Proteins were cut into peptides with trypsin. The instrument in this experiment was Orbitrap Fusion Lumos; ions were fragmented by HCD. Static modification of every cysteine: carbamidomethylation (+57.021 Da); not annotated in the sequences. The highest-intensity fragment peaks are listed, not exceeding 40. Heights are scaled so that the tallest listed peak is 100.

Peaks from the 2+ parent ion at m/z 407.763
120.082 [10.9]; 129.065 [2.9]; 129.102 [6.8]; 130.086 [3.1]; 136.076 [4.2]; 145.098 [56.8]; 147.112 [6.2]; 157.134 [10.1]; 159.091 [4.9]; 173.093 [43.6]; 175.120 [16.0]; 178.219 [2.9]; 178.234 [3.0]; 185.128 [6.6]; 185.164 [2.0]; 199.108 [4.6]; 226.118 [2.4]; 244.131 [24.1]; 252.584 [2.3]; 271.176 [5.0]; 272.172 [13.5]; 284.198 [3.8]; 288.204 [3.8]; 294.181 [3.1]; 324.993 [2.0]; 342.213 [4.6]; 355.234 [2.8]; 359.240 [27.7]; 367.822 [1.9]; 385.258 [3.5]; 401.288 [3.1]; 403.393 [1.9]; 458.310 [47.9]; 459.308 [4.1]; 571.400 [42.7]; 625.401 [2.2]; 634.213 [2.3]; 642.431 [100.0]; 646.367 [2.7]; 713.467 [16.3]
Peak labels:
ion	m/z
y1	175.120
y2	288.204
y3	359.240
y4	458.310
y5	571.400
y6	642.431
y7	713.467
b2	173.093
b3	244.131
y2-NH3	271.176
y3-NH3	342.213
y6-NH3	625.401
b3-H2O	226.118
a2	145.098
AL-CO internal	157.134
AL internal	185.128
ALV internal	284.198
AALV internal	355.234
Peptide call: TAALVALR
Reliability: 0.99
Calculated monoisotopic mass: 813.5072 Da | Share of listed intensity explained: 82% | Observed mass: 813.511 Da | Order not fixed by the main ion series: none